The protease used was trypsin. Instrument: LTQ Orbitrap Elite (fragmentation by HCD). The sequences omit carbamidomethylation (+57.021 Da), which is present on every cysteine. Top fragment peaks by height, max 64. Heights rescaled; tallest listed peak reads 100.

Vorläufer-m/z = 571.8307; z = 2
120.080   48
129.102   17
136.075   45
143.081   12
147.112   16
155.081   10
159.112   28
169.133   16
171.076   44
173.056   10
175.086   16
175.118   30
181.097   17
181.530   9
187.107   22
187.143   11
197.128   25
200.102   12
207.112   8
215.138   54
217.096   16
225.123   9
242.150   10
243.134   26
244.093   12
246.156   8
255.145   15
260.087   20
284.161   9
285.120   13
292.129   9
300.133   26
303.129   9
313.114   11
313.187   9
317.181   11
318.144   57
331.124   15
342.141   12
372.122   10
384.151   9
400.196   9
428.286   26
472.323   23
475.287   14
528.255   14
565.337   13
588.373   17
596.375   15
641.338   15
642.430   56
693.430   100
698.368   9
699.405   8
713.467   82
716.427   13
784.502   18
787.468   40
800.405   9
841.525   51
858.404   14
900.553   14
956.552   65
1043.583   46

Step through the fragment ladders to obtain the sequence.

The neutral mass of the precursor (m/z 571.8307, 2+) is 1141.647 Da.

y series, read from the C-terminus, beginning at water plus a proton (19.018):
y1 175.118: +156.100 = R
y2 246.156: +71.038 = A
y4 472.323: +226.167 = a gap consistent with L/I + L/I
y6 642.430: +170.107 = possibly A + V, or G + L/I (order not shown)
y7 713.467: +71.037 = A
y8 784.502: +71.035 = A
y9 841.525: +57.023 = G
y10 956.552: +115.027 = D
y11 1043.583: +87.031 = S
Intact peptide (MH+) less the final y ion: 99.07 = V

So far the sequence reads VSDGAA(170.107 Da)(226.167 Da)AR, with masses in place of the unread parts.

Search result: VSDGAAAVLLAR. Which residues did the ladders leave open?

The gap of 170.107 is AV, calculated 170.106.
The gap of 226.167 is LL, calculated 226.168.
The whole peptide comes to 1141.646 Da, against 1141.647 measured.

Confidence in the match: firm
Fragment assignments: 159.112: a2, 175.118: y1, 187.107: b2, 200.102: internal-GAA, 242.150: internal-AAV, 244.093: internal-DGA, 246.156: y2, 260.087: internal-SDG, 313.187: internal-AAAV, 331.124: internal-SDGA, 472.323: y4, 642.430: y6, 713.467: y7, 784.502: y8, 841.525: y9, 956.552: y10, 1043.583: y11